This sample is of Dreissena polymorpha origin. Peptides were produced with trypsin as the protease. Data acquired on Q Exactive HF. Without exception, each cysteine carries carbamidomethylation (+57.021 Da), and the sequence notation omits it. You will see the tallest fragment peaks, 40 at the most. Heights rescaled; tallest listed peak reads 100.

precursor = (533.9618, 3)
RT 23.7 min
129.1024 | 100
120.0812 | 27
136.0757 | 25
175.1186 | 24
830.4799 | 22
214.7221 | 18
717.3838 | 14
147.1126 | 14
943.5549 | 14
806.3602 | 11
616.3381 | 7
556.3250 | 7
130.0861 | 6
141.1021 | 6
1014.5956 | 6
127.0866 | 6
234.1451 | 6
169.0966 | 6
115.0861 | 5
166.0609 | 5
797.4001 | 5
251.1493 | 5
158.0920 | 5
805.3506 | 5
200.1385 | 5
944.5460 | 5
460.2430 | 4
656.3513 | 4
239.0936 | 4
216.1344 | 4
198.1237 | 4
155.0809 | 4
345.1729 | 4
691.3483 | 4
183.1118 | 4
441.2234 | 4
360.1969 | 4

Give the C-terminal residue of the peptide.
Lysine, written K.

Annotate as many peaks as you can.
147.11 y1; 234.15 y2; 460.24 y4; 616.34 y5; 717.38 y6; 830.48 y7; 943.55 y8; 1014.60 y9; 556.33 y10++; 216.13 b2; 345.17 b3; 129.10 y1-H2O; 130.09 y1-NH3; 198.12 b2-H2O

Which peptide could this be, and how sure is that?
1. SKEGSPALLTRPESK	firm

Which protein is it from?
Dynactin subunit 1 (DPMN_098470, A0A9D4LD31), residues 173 to 187.